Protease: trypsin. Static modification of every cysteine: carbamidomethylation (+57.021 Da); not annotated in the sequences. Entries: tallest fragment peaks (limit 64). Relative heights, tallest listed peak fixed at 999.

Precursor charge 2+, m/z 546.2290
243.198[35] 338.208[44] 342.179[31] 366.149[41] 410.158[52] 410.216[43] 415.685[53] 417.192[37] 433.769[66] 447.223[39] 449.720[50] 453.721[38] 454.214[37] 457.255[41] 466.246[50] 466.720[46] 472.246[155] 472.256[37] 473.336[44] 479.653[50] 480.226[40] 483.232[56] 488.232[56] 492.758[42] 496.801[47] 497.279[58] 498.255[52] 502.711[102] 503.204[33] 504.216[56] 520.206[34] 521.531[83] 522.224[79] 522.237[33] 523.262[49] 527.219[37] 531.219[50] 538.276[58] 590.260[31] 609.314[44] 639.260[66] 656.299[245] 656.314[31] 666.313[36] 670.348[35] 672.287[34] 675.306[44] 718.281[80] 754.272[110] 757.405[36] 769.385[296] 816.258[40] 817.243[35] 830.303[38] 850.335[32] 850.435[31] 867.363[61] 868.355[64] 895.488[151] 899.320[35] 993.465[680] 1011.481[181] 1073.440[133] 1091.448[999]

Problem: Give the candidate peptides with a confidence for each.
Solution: SHLDS(ph)PEAR (confidence 99%)

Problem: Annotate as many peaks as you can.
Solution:
* 453.72 = y8-H3PO4++
* 472.26 = y4
* 502.71 = y8++
* 522.24 = b5-H3PO4
* 639.26 = y5
* 656.30 = y6-H3PO4
* 754.27 = y6
* 769.39 = y7-H3PO4
* 850.34 = y7-NH3
* 867.36 = y7
* 899.32 = b8-H2O
* 1091.45 = precursor

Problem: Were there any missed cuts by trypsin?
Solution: None were missed.